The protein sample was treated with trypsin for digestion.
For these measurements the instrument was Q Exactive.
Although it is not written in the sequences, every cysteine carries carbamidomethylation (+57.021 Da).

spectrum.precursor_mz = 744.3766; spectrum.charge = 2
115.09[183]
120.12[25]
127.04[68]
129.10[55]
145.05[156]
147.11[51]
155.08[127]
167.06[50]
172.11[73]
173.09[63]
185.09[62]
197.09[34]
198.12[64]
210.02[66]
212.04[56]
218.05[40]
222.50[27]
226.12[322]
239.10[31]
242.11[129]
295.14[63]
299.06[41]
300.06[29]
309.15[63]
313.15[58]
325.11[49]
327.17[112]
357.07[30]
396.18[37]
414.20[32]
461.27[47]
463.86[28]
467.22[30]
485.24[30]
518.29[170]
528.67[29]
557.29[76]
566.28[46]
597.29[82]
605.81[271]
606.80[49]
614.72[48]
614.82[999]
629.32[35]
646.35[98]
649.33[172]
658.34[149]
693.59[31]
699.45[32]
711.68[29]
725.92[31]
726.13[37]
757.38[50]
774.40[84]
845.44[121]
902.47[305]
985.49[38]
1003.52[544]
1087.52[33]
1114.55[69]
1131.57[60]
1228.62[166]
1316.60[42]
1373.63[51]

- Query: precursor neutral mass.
  1486.739 Da. Working: subtract the proton mass 1.00728 from the m/z, then multiply by 2.

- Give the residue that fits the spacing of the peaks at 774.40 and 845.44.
  A difference of 71.04 is observed; it matches alanine (A), residue mass 71.04.

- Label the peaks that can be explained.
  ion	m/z
y1-18	129.10
y1	147.11
b2-18	155.08
b2	173.09
int SP	185.09
int PQ-28	198.12
int PQ	226.12
b3-18	242.11
int SPQ-18	295.14
int PQT-18	309.15
int SPQ	313.15
int PQT	327.17
int TSPQ	414.20
y5	461.27
b5-18	467.22
b5	485.24
y6	518.29
y12-18(2+)	557.29
y12(2+)	566.28
y13-18(2+)	605.81
y13(2+)	614.82
y7-17	629.32
y7	646.35
y14-18(2+)	649.33
y14(2+)	658.34
y8-17	757.38
y8	774.40
y9	845.44
y10	902.47
y11-18	985.49
y11	1003.52
y12-17	1114.55
y12	1131.57
y13	1228.62

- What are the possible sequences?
  ATSPQTGAQQGGGSLK, 0.99

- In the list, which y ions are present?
  y1, y5, y6, y7, y8, y9, y10, y11, y12, y13 and y14.

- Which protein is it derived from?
  dynamin GTPase (LOC104223654, A0A1U7W067, Nicotiana sylvestris), residues 530 to 545; number of other genes with the same peptide: 1.